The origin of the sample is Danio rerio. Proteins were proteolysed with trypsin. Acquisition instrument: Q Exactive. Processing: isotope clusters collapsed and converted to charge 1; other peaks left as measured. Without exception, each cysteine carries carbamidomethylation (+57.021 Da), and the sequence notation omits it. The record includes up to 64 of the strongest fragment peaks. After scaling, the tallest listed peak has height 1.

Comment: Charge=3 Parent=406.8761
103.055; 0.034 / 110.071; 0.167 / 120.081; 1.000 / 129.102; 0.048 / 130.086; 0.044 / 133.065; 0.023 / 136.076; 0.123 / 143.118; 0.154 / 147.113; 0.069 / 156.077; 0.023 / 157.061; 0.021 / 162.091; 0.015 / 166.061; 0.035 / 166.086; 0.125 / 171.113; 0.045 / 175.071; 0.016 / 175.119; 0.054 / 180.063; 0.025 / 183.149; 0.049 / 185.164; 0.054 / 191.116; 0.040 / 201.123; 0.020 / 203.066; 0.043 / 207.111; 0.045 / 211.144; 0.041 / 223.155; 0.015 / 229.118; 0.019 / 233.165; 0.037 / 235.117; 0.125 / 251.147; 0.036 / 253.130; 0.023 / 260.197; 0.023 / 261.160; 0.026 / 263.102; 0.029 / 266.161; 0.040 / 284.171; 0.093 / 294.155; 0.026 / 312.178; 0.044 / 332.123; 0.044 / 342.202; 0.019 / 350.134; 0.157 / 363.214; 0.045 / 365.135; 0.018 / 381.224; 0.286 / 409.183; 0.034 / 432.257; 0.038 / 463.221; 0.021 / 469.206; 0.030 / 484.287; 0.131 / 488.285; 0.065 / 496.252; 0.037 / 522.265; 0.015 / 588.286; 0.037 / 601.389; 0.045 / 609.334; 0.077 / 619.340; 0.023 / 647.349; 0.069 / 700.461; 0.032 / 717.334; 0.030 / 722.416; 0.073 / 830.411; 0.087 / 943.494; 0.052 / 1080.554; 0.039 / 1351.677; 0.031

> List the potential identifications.
FSDFLLDPHK
Estimated probability: 99%

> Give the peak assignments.
110.071 → Imm-H
120.081 → Imm-F
129.102 → y1-H2O
130.086 → y1-NH3
147.113 → y1
175.071 → int SD-CO
191.116 → y3²⁺
201.123 → int LD-CO
203.066 → int SD
207.111 → a2
229.118 → int LD
233.165 → int FL-CO
235.117 → int PH
261.160 → int FL
263.102 → int DF
266.161 → y2-H2O
284.171 → y2
332.123 → b3-H2O
342.202 → int LLD
350.134 → b3
363.214 → y3-H2O
381.224 → y3
463.221 → int SDFL
496.252 → y4
609.334 → y5
722.416 → y6

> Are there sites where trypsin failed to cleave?
None.